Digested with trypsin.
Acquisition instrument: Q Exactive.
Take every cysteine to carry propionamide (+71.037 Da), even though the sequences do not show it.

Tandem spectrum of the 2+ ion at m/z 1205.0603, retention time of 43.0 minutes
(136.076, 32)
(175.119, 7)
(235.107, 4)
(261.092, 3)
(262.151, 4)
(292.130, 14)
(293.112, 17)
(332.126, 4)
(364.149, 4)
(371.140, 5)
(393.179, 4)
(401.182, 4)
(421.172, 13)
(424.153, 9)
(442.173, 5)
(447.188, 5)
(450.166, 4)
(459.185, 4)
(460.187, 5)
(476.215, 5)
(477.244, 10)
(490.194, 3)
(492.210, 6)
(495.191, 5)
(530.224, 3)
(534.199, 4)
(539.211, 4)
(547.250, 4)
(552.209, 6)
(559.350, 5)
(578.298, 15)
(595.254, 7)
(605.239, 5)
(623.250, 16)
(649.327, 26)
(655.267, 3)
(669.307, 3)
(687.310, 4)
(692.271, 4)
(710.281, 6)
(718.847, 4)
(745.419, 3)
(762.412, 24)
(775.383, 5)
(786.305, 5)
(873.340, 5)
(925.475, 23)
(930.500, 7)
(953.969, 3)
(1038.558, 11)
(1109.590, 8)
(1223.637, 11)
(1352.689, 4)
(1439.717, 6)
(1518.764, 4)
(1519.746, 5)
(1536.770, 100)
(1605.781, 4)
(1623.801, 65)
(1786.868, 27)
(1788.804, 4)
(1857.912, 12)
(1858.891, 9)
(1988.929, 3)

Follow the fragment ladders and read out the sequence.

Precursor: m/z 1205.0603; charge: 2+; neutral mass: 2408.106 Da.

y series, read from the C-terminus, beginning at water plus a proton (19.018):
y1 175.119: +156.101 = R
y2 262.151: +87.032 = S
y4 477.244: +215.093 = a gap (could be N + T, or Q + S, in either order)
y6 649.327: +172.083 = a gap (could be A + T, in either order)
y7 762.412: +113.085 = L/I
y8 925.475: +163.063 = Y
y9 1038.558: +113.083 = L/I
y10 1109.590: +71.032 = A
y11 1223.637: +114.047 = N
y12 1352.689: +129.052 = E
y13 1439.717: +87.028 = S
y14 1536.770: +97.053 = P
y15 1623.801: +87.031 = S
y16 1786.868: +163.067 = Y
y17 1857.912: +71.044 = A
The last y ion falls 551.20 short of MH+, which corresponds to a gap (residues unknown)

Reading from the N-terminal end, the b series starts at a proton (1.007):
b? 292.130: +291.123 = a gap (could be Q + Y, in either order)
b? 421.172: +129.042 = E
b? 552.209: +131.037 = M
b? 623.250: +71.041 = A
b? 786.305: +163.055 = Y
b? 873.340: +87.035 = S

These singly charged ions give only part of the sequence: [gap 291.123]EMAYSPSENALYL[gap 172.083][gap 215.093]SR. Read L as L or I.

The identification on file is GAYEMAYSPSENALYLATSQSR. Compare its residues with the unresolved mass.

291.123 = GAY (calculated 291.122)
172.083 = AT (calculated 172.085)
215.093 = SQ (calculated 215.091)
Whole peptide: calculated 2408.095 Da, measured 2408.106.

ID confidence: firm
Annotation:
y14: 1536.770
y15: 1623.801
immonium Y: 136.076
y16: 1786.868
y6: 649.327
y7: 762.412
y8: 925.475
int(YE): 293.112
b6: 623.250
b3: 292.130
b4: 421.172
y17: 1857.912
y9: 1038.558
y11: 1223.637
y4: 477.244
int(YEM): 424.153
y10: 1109.590
a6: 595.254
y1: 175.119
b5: 552.209
y13: 1439.717
b7: 786.305
int(AYEM): 495.191
y14-NH3: 1519.746
b8: 873.340
b6-H2O: 605.239
a4: 393.179
y15-H2O: 1605.781
y14-H2O: 1518.764
y2: 262.151
y12: 1352.689
int(AYE): 364.149
int(AY): 235.107
b5-H2O: 534.199
int(EMA): 332.126
int(EM): 261.092
y18: 1988.929